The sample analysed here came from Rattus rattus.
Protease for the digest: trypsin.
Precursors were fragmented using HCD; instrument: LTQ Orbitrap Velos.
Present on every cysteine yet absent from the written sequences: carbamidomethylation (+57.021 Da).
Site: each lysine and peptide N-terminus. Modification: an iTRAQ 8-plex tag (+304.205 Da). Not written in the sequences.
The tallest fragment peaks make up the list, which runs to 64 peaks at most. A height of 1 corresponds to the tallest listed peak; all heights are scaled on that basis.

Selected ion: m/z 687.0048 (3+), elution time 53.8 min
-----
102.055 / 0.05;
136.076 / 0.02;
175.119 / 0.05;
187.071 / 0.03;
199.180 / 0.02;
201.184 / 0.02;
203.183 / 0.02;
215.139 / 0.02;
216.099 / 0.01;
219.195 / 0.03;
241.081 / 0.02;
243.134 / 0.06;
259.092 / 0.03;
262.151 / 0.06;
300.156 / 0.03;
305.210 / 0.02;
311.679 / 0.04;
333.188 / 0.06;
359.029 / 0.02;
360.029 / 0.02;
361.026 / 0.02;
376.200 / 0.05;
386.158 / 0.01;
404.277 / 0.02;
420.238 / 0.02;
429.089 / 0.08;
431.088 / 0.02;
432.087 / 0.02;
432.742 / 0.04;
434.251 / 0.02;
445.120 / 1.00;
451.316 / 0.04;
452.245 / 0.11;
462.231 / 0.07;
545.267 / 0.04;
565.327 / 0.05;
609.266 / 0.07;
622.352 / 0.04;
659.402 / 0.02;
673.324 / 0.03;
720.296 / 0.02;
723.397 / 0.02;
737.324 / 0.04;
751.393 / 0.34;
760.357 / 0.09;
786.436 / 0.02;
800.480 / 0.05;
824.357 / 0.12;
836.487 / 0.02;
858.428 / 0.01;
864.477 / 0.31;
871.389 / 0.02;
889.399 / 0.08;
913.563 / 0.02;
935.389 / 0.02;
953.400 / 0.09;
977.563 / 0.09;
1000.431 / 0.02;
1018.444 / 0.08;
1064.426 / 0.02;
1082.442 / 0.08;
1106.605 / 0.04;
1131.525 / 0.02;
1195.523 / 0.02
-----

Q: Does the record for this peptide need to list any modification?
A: Yes. The peptide carries the following: oxidation on M1 and oxidation on M11.

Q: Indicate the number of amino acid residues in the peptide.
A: It contains 15 residues.

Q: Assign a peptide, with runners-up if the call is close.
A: M(ox)LGELLEESQM(ox)EASR [0.99]

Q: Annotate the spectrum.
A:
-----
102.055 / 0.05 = immonium E;
136.076 / 0.02 = unassigned;
175.119 / 0.05 = y1;
187.071 / 0.03 = int. GE;
199.180 / 0.02 = unassigned;
201.184 / 0.02 = unassigned;
203.183 / 0.02 = unassigned;
215.139 / 0.02 = int. EL-CO;
216.099 / 0.01 = int. SQ;
219.195 / 0.03 = unassigned;
241.081 / 0.02 = int. EE-H2O;
243.134 / 0.06 = int. EL;
259.092 / 0.03 = int. EE;
262.151 / 0.06 = y2;
300.156 / 0.03 = int. LGE;
305.210 / 0.02 = intact tag;
311.679 / 0.04 = unassigned;
333.188 / 0.06 = y3;
359.029 / 0.02 = unassigned;
360.029 / 0.02 = unassigned;
361.026 / 0.02 = unassigned;
376.200 / 0.05 = unassigned;
386.158 / 0.01 = unassigned;
404.277 / 0.02 = unassigned;
420.238 / 0.02 = unassigned;
429.089 / 0.08 = unassigned;
431.088 / 0.02 = unassigned;
432.087 / 0.02 = unassigned;
432.742 / 0.04 = unassigned;
434.251 / 0.02 = unassigned;
445.120 / 1.00 = unassigned;
451.316 / 0.04 = unassigned;
452.245 / 0.11 = b1;
462.231 / 0.07 = y4;
545.267 / 0.04 = y5-CH4SO;
565.327 / 0.05 = b2;
609.266 / 0.07 = y5;
622.352 / 0.04 = b3;
659.402 / 0.02 = unassigned;
673.324 / 0.03 = y6-CH4SO;
720.296 / 0.02 = y6-NH3;
723.397 / 0.02 = a4;
737.324 / 0.04 = y6;
751.393 / 0.34 = b4;
760.357 / 0.09 = y7-CH4SO;
786.436 / 0.02 = unassigned;
800.480 / 0.05 = b5-CH4SO;
824.357 / 0.12 = y7;
836.487 / 0.02 = a5;
858.428 / 0.01 = unassigned;
864.477 / 0.31 = b5;
871.389 / 0.02 = unassigned;
889.399 / 0.08 = y8-CH4SO;
913.563 / 0.02 = b6-CH4SO;
935.389 / 0.02 = y8-H2O;
953.400 / 0.09 = y8;
977.563 / 0.09 = b6;
1000.431 / 0.02 = unassigned;
1018.444 / 0.08 = y9-CH4SO;
1064.426 / 0.02 = y9-H2O;
1082.442 / 0.08 = y9;
1106.605 / 0.04 = b7;
1131.525 / 0.02 = y10-CH4SO;
1195.523 / 0.02 = y10
-----